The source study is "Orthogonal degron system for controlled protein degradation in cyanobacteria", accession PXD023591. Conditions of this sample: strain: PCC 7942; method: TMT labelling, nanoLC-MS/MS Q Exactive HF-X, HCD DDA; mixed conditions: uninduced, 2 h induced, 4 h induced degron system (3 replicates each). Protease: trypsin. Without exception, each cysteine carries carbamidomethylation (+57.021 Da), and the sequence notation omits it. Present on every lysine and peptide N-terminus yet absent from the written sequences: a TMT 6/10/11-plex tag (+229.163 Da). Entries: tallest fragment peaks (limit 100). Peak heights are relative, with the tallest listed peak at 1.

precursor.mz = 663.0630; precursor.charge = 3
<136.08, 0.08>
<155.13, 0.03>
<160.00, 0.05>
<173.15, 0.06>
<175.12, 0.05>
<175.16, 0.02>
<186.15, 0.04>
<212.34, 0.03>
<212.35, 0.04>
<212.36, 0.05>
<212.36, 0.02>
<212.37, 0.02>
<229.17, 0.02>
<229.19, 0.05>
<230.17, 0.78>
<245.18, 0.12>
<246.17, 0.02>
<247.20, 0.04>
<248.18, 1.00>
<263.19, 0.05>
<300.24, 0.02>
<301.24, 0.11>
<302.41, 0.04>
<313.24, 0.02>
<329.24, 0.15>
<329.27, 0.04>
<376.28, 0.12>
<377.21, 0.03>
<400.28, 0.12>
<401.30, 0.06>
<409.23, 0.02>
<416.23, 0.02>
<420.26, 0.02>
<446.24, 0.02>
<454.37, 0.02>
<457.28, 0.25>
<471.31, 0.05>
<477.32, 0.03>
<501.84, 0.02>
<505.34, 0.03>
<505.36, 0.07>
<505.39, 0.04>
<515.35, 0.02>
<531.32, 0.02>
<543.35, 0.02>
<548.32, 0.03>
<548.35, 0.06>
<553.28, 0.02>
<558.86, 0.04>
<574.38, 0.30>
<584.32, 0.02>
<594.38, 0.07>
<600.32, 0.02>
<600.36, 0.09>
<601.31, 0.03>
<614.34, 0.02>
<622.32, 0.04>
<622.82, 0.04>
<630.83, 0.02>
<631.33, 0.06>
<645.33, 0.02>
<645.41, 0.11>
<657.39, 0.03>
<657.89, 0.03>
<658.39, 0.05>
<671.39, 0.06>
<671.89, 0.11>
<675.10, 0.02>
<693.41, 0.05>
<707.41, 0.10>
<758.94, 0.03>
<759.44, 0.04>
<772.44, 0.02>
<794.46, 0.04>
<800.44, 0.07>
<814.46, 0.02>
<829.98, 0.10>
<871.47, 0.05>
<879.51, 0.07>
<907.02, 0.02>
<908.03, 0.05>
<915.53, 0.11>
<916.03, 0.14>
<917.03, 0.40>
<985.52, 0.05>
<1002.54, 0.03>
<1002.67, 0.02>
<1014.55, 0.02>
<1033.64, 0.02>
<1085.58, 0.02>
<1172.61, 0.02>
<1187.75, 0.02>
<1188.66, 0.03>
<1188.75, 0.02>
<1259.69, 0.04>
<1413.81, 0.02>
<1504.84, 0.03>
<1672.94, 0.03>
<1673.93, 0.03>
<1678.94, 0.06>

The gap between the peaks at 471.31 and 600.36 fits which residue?
A gap of 129.05 fits glutamate (E), residue mass 129.04.

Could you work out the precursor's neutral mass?
From (m/z − 1.00728) × 3 we get 1986.167 Da.

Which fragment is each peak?
376.28 is y1 +K | 477.32 is y2 +T | 574.38 is y3 +P | 645.41 is y4 +A | 1002.67 is y5 +K | 501.84 is y5++ | 558.86 is y6++ +N | 1187.75 is y7 +A | 594.38 is y7++ | 758.94 is y10++ +EAE | 794.46 is y11++ +A | 829.98 is y12++ +A | 329.24 is b1 +V | 400.28 is b2 +A | 471.31 is b3 +A | 600.36 is b4 +E | 671.39 is b5 +A | 800.44 is b6 +E | 871.47 is b7 +A | 985.52 is b8 +N | 671.89 is b9++ +K | 1413.81 is b10 +A | 707.41 is b10++ | 301.24 is a1 | 772.44 is a6 | 657.39 is precursor-NH3+++ | 543.35 is internal ANK | 230.17 is whole tag | 759.44 is y10++ isotope | 1188.75 is y7 isotope

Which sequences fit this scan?
VAAEAEANKAPTK (very strong, 99%)

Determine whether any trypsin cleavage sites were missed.
1, C-terminal to K9.